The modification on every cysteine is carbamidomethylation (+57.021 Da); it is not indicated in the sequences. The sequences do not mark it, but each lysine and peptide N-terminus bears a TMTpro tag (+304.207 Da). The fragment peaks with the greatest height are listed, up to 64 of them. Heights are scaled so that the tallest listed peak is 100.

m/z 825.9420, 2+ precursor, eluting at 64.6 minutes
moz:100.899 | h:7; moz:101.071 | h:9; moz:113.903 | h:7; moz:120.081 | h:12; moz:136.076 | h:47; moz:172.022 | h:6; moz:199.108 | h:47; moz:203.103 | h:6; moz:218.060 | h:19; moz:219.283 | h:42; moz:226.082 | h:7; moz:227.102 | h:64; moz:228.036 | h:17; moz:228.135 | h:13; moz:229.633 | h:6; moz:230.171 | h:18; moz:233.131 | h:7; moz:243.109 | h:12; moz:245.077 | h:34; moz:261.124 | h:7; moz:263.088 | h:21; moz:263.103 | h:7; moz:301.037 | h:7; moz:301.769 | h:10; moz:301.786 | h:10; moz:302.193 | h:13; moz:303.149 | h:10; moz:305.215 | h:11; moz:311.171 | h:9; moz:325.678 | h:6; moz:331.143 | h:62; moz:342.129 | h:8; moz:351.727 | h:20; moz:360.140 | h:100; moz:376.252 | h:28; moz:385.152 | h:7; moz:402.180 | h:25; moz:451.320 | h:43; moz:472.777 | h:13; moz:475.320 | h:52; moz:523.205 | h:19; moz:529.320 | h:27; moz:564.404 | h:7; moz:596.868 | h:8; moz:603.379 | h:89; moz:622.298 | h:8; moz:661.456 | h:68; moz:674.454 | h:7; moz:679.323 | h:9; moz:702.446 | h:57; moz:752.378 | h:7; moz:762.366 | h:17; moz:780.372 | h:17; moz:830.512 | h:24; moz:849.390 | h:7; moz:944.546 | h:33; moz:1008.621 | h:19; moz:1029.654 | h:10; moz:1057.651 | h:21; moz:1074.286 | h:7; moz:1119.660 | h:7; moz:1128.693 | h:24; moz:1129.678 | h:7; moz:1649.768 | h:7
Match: AVQVQNLAYPED, 99%
Mods: only the fixed ones | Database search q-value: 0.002 | Observed mass: 1649.869 Da | Stretches of unproven order: L7-A8, E11-D12
Interpreted peaks: 101.07 (Imm-Q); 136.08 (Imm-Y); 245.08 (y2-H2O); 263.09 (y2); 305.22 (tag ion); 342.13 (y3-H2O); 360.14 (y3); 376.25 (b1); 475.32 (b2); 523.21 (y4); 603.38 (b3); 674.45 (a4); 702.45 (b4); 830.51 (b5); 944.55 (b6)

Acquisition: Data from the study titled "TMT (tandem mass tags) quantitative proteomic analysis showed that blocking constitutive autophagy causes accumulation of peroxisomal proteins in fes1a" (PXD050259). Sample organism: Arabidopsis thaliana. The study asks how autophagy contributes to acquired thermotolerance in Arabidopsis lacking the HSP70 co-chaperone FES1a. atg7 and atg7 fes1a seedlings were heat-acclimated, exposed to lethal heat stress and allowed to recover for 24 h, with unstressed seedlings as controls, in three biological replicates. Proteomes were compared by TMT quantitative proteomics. The sample: material: seedlings; medium: MS solid medium. Protease for the digest: trypsin. Fragmentation was carried out by HCD, with Q Exactive HF as the instrument.